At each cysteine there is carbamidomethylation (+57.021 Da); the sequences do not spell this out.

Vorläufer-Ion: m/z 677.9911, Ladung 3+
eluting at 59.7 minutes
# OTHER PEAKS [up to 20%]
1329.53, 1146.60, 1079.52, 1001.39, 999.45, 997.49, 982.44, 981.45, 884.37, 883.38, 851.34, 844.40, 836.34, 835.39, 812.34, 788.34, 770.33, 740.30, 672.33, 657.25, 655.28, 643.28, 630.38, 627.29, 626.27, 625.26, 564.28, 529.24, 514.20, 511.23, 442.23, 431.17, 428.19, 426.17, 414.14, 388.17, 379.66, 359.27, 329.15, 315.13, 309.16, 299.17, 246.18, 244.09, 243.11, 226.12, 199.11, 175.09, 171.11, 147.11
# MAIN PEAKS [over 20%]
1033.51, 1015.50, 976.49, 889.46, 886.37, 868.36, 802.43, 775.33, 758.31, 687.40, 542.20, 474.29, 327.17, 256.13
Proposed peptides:
- TPGAW(+15.99)NDQIGSSDGGVDLVK - 90%
Mods: oxidation on W5 | Monoisotopic mass: 2030.9545 Da | Precursor error: -1.5 ppm | Explained intensity: 69% | Backbone bonds with an ion: 17 of 19 | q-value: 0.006 | Protein match: Outer membrane protein (PBR_0330, D8DXY1) | Position in protein: 233-252 | Taxon: Segatella baroniae | Order not fixed by the main ion series: T1-P2, G15-V16
Assigned peaks:
  147.11 y1
  246.18 y2
  359.27 y3
  474.29 y4
  630.38 y6
  687.40 y7
  802.43 y8
  889.46 y9
  976.49 y10
  1033.51 y11
  1146.60 y12
  199.11 b2
  256.13 b3
  327.17 b4
  529.24 b5
  643.28 b6
  758.31 b7
  886.37 b8
  999.45 b9
  1015.50 y11-H2O
  844.40 y16-H2O²⁺
  309.16 b4-H2O
  511.23 b5-H2O
  740.30 b7-H2O
  868.36 b8-H2O
  171.11 a2
  299.17 a4
  226.12 internal PGA
  244.09 internal DQ
  329.15 internal DGGV
  428.19 internal PGAW(+15.99)

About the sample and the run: Organism: Segatella baroniae B14. The proteins had been digested by trypsin. Instrument: Q Exactive HF, HCD.